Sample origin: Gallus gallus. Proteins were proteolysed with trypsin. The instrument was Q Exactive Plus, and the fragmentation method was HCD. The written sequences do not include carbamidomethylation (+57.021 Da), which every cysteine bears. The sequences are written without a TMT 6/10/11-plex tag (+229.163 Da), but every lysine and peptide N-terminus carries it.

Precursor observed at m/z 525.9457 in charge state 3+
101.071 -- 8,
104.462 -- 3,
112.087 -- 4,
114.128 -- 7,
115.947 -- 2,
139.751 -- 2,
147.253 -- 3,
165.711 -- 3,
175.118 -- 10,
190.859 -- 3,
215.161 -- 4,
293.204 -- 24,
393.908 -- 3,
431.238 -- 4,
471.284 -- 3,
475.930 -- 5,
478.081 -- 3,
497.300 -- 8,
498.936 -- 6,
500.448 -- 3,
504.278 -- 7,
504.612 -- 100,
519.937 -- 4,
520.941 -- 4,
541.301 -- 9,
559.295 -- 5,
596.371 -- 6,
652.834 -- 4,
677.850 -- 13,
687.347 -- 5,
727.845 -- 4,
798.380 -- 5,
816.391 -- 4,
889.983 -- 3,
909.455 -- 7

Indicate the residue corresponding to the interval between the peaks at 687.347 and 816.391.
A gap of 129.044 fits glutamate (E), residue mass 129.043.

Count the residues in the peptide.
Length: 10 residues.

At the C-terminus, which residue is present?
R, arginine.

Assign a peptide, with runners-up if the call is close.
RQVM[+15.9949]EQQQQR
Posterior probability: 0.99

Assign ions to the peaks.
immonium Q = 101.07, immonium R-NH3 = 112.09, y1+ = 175.12, y3+ = 431.24, b2-NH3+ = 497.30, precursor-CH4SO+++ = 504.61, precursor-H2O+++ = 519.94, y4+ = 559.30, b3-NH3+ = 596.37, y5+ = 687.35, y6-H2O+ = 798.38, y6+ = 816.39

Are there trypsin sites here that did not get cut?
1 found, after R1.

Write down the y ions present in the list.
y1, y3, y4, y5 and y6.